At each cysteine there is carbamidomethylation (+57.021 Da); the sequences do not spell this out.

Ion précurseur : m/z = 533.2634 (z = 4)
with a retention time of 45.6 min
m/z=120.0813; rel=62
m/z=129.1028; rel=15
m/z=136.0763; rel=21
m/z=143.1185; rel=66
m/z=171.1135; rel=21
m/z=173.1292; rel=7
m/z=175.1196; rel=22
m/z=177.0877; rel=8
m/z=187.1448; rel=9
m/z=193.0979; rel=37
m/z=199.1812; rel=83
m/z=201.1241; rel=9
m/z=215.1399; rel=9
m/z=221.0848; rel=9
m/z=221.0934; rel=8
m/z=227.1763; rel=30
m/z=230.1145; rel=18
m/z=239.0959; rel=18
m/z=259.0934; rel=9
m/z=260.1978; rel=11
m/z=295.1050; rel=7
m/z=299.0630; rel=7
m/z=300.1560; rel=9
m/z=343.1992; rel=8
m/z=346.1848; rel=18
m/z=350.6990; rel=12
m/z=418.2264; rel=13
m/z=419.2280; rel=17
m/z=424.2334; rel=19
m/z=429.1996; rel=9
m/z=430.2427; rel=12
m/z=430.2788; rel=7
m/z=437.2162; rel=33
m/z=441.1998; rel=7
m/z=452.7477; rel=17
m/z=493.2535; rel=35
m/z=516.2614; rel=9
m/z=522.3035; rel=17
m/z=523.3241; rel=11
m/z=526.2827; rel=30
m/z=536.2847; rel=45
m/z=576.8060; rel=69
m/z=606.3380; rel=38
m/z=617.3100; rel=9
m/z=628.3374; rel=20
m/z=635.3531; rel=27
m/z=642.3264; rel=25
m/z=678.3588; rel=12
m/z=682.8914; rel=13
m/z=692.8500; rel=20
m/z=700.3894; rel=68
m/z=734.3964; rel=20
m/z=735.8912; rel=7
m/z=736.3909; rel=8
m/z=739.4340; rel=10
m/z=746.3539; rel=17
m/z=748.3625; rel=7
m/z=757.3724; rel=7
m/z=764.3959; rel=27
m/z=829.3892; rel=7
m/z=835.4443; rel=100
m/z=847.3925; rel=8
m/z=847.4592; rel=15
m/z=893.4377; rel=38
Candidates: {"MRDITETMTFTTEEIRR": "almost certain, 99%"}
PTMs: none; Chemical formula: C88H148N26O31S2; Calculated mass: 2129.0245 Da; Intensity explained: 22%; Cleavages seen: 8 of 16; Measured neutral mass: 2129.024 Da; Residues whose order the peaks leave open: M1-I4, T11-R16
Annotation:
m/z=120.0813; rel=62; ion=F immonium
m/z=129.1028; rel=15; ion=unassigned
m/z=136.0763; rel=21; ion=unassigned
m/z=143.1185; rel=66; ion=unassigned
m/z=171.1135; rel=21; ion=unassigned
m/z=173.1292; rel=7; ion=unassigned
m/z=175.1196; rel=22; ion=y1
m/z=177.0877; rel=8; ion=unassigned
m/z=187.1448; rel=9; ion=unassigned
m/z=193.0979; rel=37; ion=unassigned
m/z=199.1812; rel=83; ion=unassigned
m/z=201.1241; rel=9; ion=unassigned
m/z=215.1399; rel=9; ion=unassigned
m/z=221.0848; rel=9; ion=unassigned
m/z=221.0934; rel=8; ion=unassigned
m/z=227.1763; rel=30; ion=unassigned
m/z=230.1145; rel=18; ion=unassigned
m/z=239.0959; rel=18; ion=unassigned
m/z=259.0934; rel=9; ion=unassigned
m/z=260.1978; rel=11; ion=unassigned
m/z=295.1050; rel=7; ion=unassigned
m/z=299.0630; rel=7; ion=unassigned
m/z=300.1560; rel=9; ion=b5-H2O++
m/z=343.1992; rel=8; ion=unassigned
m/z=346.1848; rel=18; ion=unassigned
m/z=350.6990; rel=12; ion=unassigned
m/z=418.2264; rel=13; ion=unassigned
m/z=419.2280; rel=17; ion=unassigned
m/z=424.2334; rel=19; ion=unassigned
m/z=429.1996; rel=9; ion=unassigned
m/z=430.2427; rel=12; ion=unassigned
m/z=430.2788; rel=7; ion=unassigned
m/z=437.2162; rel=33; ion=unassigned
m/z=441.1998; rel=7; ion=unassigned
m/z=452.7477; rel=17; ion=y7++
m/z=493.2535; rel=35; ion=unassigned
m/z=516.2614; rel=9; ion=b4
m/z=522.3035; rel=17; ion=unassigned
m/z=523.3241; rel=11; ion=unassigned
m/z=526.2827; rel=30; ion=y8++
m/z=536.2847; rel=45; ion=unassigned
m/z=576.8060; rel=69; ion=y9++
m/z=606.3380; rel=38; ion=unassigned
m/z=617.3100; rel=9; ion=b5
m/z=628.3374; rel=20; ion=unassigned
m/z=635.3531; rel=27; ion=unassigned
m/z=642.3264; rel=25; ion=y10++
m/z=678.3588; rel=12; ion=unassigned
m/z=682.8914; rel=13; ion=unassigned
m/z=692.8500; rel=20; ion=y11++
m/z=700.3894; rel=68; ion=unassigned
m/z=734.3964; rel=20; ion=unassigned
m/z=735.8912; rel=7; ion=unassigned
m/z=736.3909; rel=8; ion=unassigned
m/z=739.4340; rel=10; ion=unassigned
m/z=746.3539; rel=17; ion=b6
m/z=748.3625; rel=7; ion=y12-H2O++
m/z=757.3724; rel=7; ion=y12++
m/z=764.3959; rel=27; ion=unassigned
m/z=829.3892; rel=7; ion=b7-H2O
m/z=835.4443; rel=100; ion=unassigned
m/z=847.3925; rel=8; ion=unassigned
m/z=847.4592; rel=15; ion=unassigned
m/z=893.4377; rel=38; ion=unassigned
Likely also present: GIEEVVFDR [z=2] - b2 = 171.1135 | b4 = 429.1996 | y3 = 437.2162 | y4 = 536.2847 | y5 = 635.3531 | y6 = 764.3959 | y7 = 893.4377

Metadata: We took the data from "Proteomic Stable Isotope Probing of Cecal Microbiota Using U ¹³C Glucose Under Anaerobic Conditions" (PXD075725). Protease for the digest: trypsin. Run on Orbitrap Fusion Lumos, fragmented with HCD.